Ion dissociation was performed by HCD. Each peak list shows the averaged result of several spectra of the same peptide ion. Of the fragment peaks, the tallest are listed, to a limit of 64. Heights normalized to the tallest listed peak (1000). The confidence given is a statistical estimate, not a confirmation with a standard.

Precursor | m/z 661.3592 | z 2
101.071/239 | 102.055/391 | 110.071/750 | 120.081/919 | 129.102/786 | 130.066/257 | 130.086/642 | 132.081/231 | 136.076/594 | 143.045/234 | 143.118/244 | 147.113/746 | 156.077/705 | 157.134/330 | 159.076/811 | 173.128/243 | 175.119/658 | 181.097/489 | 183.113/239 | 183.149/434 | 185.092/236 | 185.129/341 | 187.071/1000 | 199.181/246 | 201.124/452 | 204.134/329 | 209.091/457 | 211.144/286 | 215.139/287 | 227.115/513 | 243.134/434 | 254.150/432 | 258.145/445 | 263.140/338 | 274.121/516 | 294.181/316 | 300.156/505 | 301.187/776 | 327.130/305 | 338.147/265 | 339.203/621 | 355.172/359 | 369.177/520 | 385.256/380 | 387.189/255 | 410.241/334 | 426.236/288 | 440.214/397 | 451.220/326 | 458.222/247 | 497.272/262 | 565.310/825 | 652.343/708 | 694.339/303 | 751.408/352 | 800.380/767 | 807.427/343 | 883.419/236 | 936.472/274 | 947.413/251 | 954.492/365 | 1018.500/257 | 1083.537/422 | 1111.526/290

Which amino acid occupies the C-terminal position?
The residue is histidine (H).

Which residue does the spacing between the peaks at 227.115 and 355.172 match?
The distance between the peaks is 128.057, which fits the residue mass of glutamine (Q), 128.059.

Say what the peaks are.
[(156.077, "y1+"), (227.115, "y2+"), (355.172, "y3+"), (565.310, "y5+"), (652.343, "y6+"), (751.408, "y7+"), (187.071, "b2+"), (300.156, "b3+"), (387.189, "b4+"), (458.222, "b5+"), (338.147, "y3-NH3+"), (369.177, "b4-H2O+"), (440.214, "b5-H2O+"), (159.076, "a2+"), (339.203, "int(PLQ)"), (410.241, "int(PLQA)"), (426.236, "int(SPLQ)"), (101.071, "imm Q"), (110.071, "imm H")]

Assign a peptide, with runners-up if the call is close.
DALSALVSPLQAH (prob. 99%)

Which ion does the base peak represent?
Assignment for m/z 187.071: b2+, i.e. the first 2 residues (DA), charge 1+.

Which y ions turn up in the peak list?
y1, y2, y3, y5, y6 and y7.

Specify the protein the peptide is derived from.
N-acetylmannosamine kinase (nanK, P45425), residues 43 to 55.

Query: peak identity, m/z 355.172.
Ion y3+ is the peak at m/z 355.172: the last 3 residues (QAH), charge 1+.